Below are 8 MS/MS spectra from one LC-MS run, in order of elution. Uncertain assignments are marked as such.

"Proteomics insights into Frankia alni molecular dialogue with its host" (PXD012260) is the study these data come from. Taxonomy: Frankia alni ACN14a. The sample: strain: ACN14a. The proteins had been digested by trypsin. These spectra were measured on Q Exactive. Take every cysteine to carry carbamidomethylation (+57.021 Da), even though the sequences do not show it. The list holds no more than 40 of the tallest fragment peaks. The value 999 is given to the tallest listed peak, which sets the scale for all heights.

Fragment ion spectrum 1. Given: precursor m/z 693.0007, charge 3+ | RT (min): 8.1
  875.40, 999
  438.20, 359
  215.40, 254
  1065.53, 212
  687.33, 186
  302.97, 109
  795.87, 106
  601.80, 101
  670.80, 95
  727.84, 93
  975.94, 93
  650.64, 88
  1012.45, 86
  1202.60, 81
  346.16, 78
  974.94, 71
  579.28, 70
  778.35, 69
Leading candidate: KTQEHLAEQHPSHEYSR
Estimated confidence: 0.90
Competing matches: n/a
Ion assignments: y7 (875.40), y7²⁺ (438.20), b9 (1065.53), parent-NH3³⁺ (687.33), y13²⁺ (795.87), b10²⁺ (601.80), y11²⁺ (670.80), y8 (1012.45), b10 (1202.60), y5²⁺ (346.16), y16²⁺ (974.94), y6 (778.35)

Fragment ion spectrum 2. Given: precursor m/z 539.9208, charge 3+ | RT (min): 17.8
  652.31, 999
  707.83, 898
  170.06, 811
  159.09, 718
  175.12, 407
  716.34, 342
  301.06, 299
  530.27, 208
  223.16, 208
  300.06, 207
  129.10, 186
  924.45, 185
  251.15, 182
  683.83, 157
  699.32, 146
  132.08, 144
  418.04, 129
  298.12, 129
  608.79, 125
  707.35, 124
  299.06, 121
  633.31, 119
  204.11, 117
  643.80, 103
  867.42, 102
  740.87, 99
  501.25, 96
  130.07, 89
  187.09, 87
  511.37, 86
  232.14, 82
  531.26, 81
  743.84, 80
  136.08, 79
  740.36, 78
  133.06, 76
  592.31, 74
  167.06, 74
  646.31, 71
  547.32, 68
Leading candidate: WQSSQAFEEGHRR
Estimated confidence: 0.90
Competing matches: n/a
Ion assignments: y11²⁺ (652.31), y12-NH3²⁺ (707.83), Imm-W (159.09), y1 (175.12), y12²⁺ (716.34), b2-NH3 (298.12), y10²⁺ (608.79), y11-NH3²⁺ (643.80), y8²⁺ (501.25)

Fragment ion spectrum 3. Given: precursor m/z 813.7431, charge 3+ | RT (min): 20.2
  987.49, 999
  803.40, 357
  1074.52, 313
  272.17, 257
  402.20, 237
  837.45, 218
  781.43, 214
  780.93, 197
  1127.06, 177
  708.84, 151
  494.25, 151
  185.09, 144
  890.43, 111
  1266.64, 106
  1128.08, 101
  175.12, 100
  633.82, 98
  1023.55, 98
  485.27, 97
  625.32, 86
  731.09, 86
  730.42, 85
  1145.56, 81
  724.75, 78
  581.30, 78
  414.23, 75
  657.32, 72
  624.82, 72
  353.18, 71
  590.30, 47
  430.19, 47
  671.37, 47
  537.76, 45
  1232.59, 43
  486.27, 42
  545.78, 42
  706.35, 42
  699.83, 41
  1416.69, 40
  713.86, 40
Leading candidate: SVPTSKAPSPAPSSASPSPSSSGAAAR
Estimated confidence: 0.90
Competing matches: n/a
Ion assignments: y11 (987.49), y9 (803.40), y12 (1074.52), y9²⁺ (402.20), b9-H2O (837.45), y25²⁺ (1127.06), y16²⁺ (708.84), y11²⁺ (494.25), internal PS (185.09), y10 (890.43), y1 (175.12), b11 (1023.55), internal PTSKA (485.27), y13 (1145.56), internal PTSK (414.23), internal APSP (353.18), internal PSSAS (430.19), b7 (671.37), y12²⁺ (537.76), y14 (1232.59), y8 (706.35), y16-H2O²⁺ (699.83), y16 (1416.69)

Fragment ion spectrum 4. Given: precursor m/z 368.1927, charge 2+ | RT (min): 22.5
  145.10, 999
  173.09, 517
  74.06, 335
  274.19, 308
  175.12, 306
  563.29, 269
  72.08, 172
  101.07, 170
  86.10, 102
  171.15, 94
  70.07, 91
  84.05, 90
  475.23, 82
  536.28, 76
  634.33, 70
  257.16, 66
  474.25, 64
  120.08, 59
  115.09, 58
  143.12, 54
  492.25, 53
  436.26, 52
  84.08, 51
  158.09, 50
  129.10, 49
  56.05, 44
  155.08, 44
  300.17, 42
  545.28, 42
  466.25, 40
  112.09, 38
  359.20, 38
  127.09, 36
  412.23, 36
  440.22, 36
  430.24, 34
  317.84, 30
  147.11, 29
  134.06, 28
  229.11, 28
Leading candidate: TAM(ox)AIGR
Estimated confidence: 0.75
Competing matches: n/a
Ion assignments: a2 (145.10), b2 (173.09), a1 (74.06), y1 (175.12), y5 (563.29), Imm-L/I (86.10), y6 (634.33), y1-NH3 (158.09), b2-H2O (155.08), Imm-R-NH3 (112.09)

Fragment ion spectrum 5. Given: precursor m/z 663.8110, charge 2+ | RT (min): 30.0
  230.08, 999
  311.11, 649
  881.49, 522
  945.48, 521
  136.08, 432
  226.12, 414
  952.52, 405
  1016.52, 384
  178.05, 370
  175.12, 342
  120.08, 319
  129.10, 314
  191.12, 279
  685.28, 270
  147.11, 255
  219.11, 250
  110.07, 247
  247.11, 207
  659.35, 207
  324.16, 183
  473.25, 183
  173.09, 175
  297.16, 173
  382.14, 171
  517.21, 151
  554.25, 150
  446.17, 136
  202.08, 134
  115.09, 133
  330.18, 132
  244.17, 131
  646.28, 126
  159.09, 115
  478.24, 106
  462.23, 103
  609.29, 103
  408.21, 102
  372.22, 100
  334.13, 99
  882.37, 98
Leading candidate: YM(ox)APEQIM(ox)GVR
Estimated confidence: 0.90
Competing matches: n/a
Ion assignments: b2 (311.11), y8-CH4SO (881.49), y8 (945.48), Imm-Y (136.08), y9-CH4SO (952.52), y9 (1016.52), y1 (175.12), b2-CH4SO (247.11), y8²⁺ (473.25), b3 (382.14), y4 (478.24)

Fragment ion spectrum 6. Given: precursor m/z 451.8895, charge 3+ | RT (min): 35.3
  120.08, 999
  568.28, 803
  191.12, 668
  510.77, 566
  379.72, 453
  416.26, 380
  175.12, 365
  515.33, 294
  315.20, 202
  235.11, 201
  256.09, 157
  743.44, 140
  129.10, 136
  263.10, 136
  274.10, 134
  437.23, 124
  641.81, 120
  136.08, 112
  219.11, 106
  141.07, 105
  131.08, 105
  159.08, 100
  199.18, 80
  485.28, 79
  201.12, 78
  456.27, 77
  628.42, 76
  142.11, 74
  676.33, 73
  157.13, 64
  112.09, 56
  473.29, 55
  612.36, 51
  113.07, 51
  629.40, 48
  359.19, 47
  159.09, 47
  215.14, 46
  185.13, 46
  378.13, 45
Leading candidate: AFDFDEGVAARR
Estimated confidence: 0.99
Competing matches: n/a
Ion assignments: Imm-F (120.08), y10²⁺ (568.28), a2 (191.12), y9²⁺ (510.77), y7²⁺ (379.72), y1 (175.12), y6²⁺ (315.20), internal FD-CO (235.11), internal FD (263.10), y8²⁺ (437.23), y11²⁺ (641.81), b2 (219.11), y4-NH3 (456.27), Imm-R-NH3 (112.09), y4 (473.29), y6-NH3 (612.36), internal DFD (378.13)

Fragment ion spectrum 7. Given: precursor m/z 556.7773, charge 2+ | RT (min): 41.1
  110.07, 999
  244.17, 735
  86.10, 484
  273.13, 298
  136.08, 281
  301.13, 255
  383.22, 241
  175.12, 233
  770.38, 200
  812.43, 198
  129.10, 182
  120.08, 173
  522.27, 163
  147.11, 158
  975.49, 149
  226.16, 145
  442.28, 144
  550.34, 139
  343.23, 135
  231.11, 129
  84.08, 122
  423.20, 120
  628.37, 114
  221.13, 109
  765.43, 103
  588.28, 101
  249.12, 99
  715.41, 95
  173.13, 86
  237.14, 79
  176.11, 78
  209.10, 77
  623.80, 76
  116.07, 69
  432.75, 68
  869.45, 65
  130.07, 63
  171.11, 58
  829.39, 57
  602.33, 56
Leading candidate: HYFDVYLR
Estimated confidence: 0.98
Competing matches: n/a
Ion assignments: Imm-H (110.07), Imm-L/I (86.10), a2 (273.13), Imm-Y (136.08), b2 (301.13), y1 (175.12), y6 (812.43), Imm-F (120.08), y7 (975.49), y4 (550.34)

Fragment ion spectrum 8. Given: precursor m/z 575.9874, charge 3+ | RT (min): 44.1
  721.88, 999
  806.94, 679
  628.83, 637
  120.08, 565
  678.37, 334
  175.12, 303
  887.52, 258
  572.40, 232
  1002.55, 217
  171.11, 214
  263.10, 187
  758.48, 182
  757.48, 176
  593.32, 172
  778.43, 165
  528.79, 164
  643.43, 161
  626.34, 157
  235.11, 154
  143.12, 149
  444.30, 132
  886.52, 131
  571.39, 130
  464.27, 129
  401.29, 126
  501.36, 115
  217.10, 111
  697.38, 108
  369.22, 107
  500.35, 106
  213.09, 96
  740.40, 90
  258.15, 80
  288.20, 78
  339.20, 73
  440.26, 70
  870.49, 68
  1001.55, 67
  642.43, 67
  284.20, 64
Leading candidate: LGLSVAEEAVTPDRIR
Estimated confidence: 0.99
Competing matches: n/a
Ion assignments: y13²⁺ (721.88), y15²⁺ (806.94), y11²⁺ (628.83), y12²⁺ (678.37), y1 (175.12), b2 (171.11), y10²⁺ (593.32), y14²⁺ (778.43), y9²⁺ (528.79), a2 (143.12), y3 (444.30), y8²⁺ (464.27), internal PD (213.09), y6-NH3 (740.40), internal GLS (258.15), y2 (288.20), b3 (284.20)